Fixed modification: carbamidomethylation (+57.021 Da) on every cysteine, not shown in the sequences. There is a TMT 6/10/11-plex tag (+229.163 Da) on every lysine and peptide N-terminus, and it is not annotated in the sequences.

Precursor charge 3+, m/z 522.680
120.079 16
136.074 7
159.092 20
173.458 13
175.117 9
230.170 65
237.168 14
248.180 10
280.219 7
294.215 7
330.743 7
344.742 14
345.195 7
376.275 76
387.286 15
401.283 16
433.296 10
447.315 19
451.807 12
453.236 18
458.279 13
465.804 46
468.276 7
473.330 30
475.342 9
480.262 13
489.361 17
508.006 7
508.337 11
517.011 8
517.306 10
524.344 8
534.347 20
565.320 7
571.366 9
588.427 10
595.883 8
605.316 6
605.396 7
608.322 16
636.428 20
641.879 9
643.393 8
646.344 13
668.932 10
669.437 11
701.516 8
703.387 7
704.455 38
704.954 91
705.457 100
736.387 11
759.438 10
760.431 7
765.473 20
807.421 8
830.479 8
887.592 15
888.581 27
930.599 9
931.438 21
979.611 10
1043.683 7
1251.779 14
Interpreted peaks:
mz,ion
376.275,y1
636.428,y3
765.473,y4
979.611,y6
294.215,b1^2+
344.742,b2^2+
401.283,b3^2+
930.599,b4
465.804,b4^2+
1043.683,b5
595.883,b6^2+
120.079,F immonium
230.170,intact tag
Leading candidate: KTLEIFK [almost certain]
Molecular formula: C66[13C]12H131N12[15N]3O17
Bond coverage: 6 of 6
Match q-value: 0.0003
Neutral mass: 1565.018 Da
Order not shown by the fragments: none

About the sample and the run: The sample material stems from Arabidopsis thaliana. Sample details: material: seedling. The enzyme used for digestion was trypsin. Acquired on Q Exactive with HCD.